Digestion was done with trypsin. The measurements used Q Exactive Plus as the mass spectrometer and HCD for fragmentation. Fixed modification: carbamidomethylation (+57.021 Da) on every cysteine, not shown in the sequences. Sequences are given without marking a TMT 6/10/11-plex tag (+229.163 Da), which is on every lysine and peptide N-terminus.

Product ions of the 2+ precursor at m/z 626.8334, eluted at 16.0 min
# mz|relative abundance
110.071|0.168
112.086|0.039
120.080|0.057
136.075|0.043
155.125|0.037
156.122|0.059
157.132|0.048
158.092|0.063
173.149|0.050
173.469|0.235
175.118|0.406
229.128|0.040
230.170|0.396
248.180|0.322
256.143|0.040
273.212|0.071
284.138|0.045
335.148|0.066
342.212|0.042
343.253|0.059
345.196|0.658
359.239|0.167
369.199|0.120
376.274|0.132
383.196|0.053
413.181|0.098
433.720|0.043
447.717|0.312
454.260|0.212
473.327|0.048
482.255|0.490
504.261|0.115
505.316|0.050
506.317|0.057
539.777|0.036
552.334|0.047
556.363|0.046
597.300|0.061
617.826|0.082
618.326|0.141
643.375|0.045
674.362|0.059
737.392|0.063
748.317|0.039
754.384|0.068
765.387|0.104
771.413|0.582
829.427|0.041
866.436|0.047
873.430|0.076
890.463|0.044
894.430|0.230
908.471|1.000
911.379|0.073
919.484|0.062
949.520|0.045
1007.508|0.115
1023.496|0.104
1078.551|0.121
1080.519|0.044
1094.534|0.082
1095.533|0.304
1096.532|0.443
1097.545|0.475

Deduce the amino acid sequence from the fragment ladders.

Neutral mass 1251.652 Da (precursor m/z 626.8334, 2+).

With water plus a proton (19.018) as the starting point, the y ladder from the C-terminus reads:
y1 175.118: +156.100 = R
y3 359.239: +184.121 = maybe A + L/I; order not shown
y5 674.362: +315.123 = maybe E + W; order not shown
y6 771.413: +97.051 = P
y7 908.471: +137.058 = H
Between the last y ion and the whole peptide (MH+): 344.19 = D with the terminal +229.16

In the b series, reading runs from the N-terminus and begins at a proton (1.007):
b1 345.196: +344.189 = D with the terminal +229.16
b2 482.255: +137.059 = H
b4 765.387: +283.132 = maybe P + W; order not shown
b5 894.430: +129.043 = E
b6 1007.508: +113.078 = L/I
b7 1078.551: +71.043 = A
Between the last b ion and the whole peptide (MH+ - H2O): 156.10 = R

Joining the ladders at b 765.387 and y 674.362: 186.08 = W

This spectrum was matched to DHPWELAR, which has a computed mass of 1251.656 Da. The ladders do not distinguish L from I.

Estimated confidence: 99%
Fragment annotation:
y7: 908.471
b1: 345.196
y6: 771.413
b2: 482.255
y1: 175.118
cleaved tag: 230.170
b5++: 447.717
b5: 894.430
a2: 454.260
imm(H): 110.071
y3: 359.239
precursor-NH3++: 618.326
b7: 1078.551
b6++: 504.261
b6: 1007.508
b4: 765.387
PWE internal: 413.181
precursor-H2O++: 617.826
y6-NH3: 754.384
a4: 737.392
y1-NH3: 158.092
PWELA internal: 597.300
y5: 674.362
b4++: 383.196
a5: 866.436
PW internal: 284.138
y7-H2O: 890.463
y3-NH3: 342.212
y2-NH3: 229.128
PW-CO internal: 256.143
imm(R-NH3): 112.086
b7++: 539.777